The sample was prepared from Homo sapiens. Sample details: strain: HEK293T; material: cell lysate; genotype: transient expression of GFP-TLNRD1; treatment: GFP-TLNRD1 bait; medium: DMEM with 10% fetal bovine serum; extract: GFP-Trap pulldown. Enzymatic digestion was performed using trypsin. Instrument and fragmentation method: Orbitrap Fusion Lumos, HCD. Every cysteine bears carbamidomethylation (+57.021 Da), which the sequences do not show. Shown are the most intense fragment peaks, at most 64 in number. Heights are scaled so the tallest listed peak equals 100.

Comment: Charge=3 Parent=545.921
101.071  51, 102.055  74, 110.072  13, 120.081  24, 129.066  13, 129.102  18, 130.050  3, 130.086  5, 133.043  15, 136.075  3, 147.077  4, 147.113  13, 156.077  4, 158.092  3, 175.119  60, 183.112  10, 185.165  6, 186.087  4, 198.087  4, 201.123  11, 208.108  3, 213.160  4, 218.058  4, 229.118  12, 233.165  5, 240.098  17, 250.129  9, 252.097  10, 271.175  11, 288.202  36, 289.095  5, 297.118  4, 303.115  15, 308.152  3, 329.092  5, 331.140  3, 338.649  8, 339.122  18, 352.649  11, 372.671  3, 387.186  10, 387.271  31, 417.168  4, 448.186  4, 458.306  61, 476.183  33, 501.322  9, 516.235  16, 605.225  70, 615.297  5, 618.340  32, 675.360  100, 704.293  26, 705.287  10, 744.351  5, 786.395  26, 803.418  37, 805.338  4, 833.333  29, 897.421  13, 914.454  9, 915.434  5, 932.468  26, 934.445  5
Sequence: no confident match